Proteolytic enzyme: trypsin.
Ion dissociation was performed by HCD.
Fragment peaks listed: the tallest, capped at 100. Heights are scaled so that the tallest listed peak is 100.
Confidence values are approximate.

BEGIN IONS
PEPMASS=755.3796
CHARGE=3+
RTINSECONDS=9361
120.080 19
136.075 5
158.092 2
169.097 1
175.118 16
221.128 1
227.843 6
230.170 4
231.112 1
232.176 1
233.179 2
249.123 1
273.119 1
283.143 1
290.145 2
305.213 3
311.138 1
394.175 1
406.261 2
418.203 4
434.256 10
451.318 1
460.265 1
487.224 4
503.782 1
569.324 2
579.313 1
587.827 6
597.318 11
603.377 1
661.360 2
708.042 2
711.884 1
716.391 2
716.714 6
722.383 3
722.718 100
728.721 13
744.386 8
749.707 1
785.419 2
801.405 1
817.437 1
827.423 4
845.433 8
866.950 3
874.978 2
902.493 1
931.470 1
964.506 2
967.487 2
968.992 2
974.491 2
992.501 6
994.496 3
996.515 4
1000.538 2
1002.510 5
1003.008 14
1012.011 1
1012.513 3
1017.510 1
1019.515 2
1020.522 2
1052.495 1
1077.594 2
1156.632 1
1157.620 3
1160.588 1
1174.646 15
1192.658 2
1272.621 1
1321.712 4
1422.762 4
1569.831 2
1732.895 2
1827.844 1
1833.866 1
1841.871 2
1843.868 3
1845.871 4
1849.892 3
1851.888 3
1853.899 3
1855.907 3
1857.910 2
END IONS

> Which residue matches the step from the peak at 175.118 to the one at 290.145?
The match is aspartate (D): gap 115.027, residue mass 115.027.

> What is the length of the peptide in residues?
Residues: 13.

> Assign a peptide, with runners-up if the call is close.
1. (+304.21)-EYFTFPASK(+304.21)S(+79.97)QDR	near certain, 98%

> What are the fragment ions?
y1 at 175.118 | y2 at 290.145 | y3 at 418.203 | y5 at 1017.510 | y8 at 1272.621 | b1 at 434.256 | b2 at 597.318 | b3 at 744.386 | b4 at 845.433 | b5 at 992.501 | b7 at 1160.588 | y1-NH3 at 158.092 | y2-NH3 at 273.119 | y4-H3PO4 at 487.224 | y5-H3PO4 2+ at 460.265 | y6-H3PO4 2+ at 503.782 | y7-H3PO4 at 1077.594 | y8-H3PO4 at 1174.646 | y8-H3PO4 2+ at 587.827 | y9-H3PO4 at 1321.712 | y9-H3PO4 2+ at 661.360 | y10-H3PO4 at 1422.762 | y10-H3PO4 2+ at 711.884 | y11-H3PO4 at 1569.831 | y11-H3PO4 2+ at 785.419 | y12-H3PO4 at 1732.895 | y12-H3PO4 2+ at 866.950 | b2-H2O at 579.313 | b4-H2O at 827.423 | b5-H2O at 974.491 | b10-H3PO4 2+ at 874.978 | b12-H3PO4 2+ at 996.515 | a1 at 406.261 | a2 at 569.324 | a3 at 716.391 | a4 at 817.437 | a5 at 964.506 | precursor-H3PO4 3+ at 722.718 | precursor-NH3 3+ at 749.707 | int PA at 169.097 | int FT-CO at 221.128 | int FT-H2O at 231.112 | int FT at 249.123 | int YF-CO at 283.143 | int YF at 311.138 | immonium F at 120.080 | immonium Y at 136.075 | cleaved tag at 305.213

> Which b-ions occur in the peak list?
b1, b2, b3, b4, b5 and b7.

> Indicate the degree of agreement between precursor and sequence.
m/z (calc) = 755.3797; error = -0.1 ppm.

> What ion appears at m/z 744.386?
Identity of m/z 744.386: b3 - the first 3 residues (EYF), charge 1+.